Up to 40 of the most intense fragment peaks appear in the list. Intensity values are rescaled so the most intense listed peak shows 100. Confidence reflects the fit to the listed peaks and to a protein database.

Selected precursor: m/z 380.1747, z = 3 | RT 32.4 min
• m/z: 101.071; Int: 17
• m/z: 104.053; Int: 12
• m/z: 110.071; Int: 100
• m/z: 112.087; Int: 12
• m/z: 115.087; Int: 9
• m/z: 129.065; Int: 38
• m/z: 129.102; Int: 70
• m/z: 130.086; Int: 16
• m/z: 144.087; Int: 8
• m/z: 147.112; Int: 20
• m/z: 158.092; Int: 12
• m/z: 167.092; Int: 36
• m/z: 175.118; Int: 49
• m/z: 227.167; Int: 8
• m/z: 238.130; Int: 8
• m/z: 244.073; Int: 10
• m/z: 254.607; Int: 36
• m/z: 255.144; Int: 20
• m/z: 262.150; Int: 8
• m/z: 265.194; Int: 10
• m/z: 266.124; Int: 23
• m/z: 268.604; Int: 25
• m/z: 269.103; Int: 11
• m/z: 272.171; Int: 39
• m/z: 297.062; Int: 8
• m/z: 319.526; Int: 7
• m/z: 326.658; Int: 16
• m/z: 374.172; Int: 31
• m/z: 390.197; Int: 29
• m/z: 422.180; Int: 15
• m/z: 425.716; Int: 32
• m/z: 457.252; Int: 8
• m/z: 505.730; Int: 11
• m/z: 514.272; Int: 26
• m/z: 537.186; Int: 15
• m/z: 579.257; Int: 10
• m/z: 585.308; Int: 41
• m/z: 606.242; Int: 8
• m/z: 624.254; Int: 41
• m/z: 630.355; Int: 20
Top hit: QC(+57.02)AH(+57.02)AGGQPR 0.90
Modified residues: carbamidomethylation on C2 and carbamidomethylation on H4
Formula: C44H71N19O15S
Calculated mass: 1137.5098 Da
Precursor error: -6.6 ppm
Matched intensity: 59%
Bonds covered: 8 of 9
From protein: Mucin-5B (MUC5B, Q9HC84)
Protein positions: 308-317
Stretches of unproven order: G7-Q8
Marked peaks: a1 (101.071), H immonium (110.071), R-NH3 immonium (112.087), int(AG) (129.065), y1-NH3 (158.092), y1 (175.118), int(AH(+57.02)-CO) (238.130), y2-NH3 (255.144), int(AH(+57.02)) (266.124), b4-H2O++ (268.604), y2 (272.171), precursor-H2O+++ (374.172), y7++ (390.197), y8++ (425.716), y4 (457.252), y9++ (505.730), y5 (514.272), b4-NH3 (537.186), y6 (585.308)

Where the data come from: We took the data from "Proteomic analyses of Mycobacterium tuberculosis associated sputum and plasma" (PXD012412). Species in the dataset: Mycobacterium tuberculosis and Homo sapiens. The sample: extract: FASP tryptic digest. Digestion enzyme: trypsin. Mass spectrometer Q Exactive, fragmentation HCD.